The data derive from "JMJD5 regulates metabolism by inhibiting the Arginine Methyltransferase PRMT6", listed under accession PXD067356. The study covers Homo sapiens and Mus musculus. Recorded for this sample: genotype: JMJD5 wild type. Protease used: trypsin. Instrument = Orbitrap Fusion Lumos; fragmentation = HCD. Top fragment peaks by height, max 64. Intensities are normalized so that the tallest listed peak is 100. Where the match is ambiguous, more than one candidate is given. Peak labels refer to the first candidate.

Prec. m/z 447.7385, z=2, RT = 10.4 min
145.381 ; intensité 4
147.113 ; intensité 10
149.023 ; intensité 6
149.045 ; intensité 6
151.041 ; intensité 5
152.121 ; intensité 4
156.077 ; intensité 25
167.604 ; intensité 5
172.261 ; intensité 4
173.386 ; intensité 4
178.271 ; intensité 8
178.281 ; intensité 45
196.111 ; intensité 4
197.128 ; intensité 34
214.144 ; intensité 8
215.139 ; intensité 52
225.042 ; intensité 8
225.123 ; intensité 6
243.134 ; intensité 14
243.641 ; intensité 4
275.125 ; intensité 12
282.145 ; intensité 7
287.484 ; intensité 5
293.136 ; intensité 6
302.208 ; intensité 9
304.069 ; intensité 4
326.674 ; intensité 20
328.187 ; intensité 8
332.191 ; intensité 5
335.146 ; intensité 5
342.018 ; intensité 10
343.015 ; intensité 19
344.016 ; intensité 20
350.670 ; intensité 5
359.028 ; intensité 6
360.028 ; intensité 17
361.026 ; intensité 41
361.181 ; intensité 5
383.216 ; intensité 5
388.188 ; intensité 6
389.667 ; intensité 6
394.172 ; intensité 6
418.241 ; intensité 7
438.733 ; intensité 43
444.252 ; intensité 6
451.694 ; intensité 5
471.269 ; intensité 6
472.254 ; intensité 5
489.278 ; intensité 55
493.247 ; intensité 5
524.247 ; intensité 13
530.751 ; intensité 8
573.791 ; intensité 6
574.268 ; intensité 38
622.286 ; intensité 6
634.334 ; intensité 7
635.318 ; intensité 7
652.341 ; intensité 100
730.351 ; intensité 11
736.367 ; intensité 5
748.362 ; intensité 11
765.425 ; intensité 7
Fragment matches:
| m/z | ion |
|---|---|
| 147.113 | y1 |
| 418.241 | y3 |
| 489.278 | y4 |
| 652.341 | y5 |
| 326.674 | y5^2 |
| 765.425 | y6 |
| 383.216 | y6^2 |
| 243.134 | b2 |
| 748.362 | b6 |
| 471.269 | y4-H2O |
| 472.254 | y4-NH3 |
| 634.334 | y5-H2O |
| 635.318 | y5-NH3 |
| 225.123 | b2-H2O |
| 388.188 | b3-H2O |
| 730.351 | b6-H2O |
| 215.139 | a2 |
| 438.733 | p-H2O^2 |
Potential peptides:
1) ELYARDK | 0.95
Modifications: none; Formula: C39H63N11O13; Calculated mass: 893.4607 Da; Precursor mass error: +2.0 ppm; Explained intensity: 45%; Bond coverage: 5 of 6; Measured neutral mass: 893.462 Da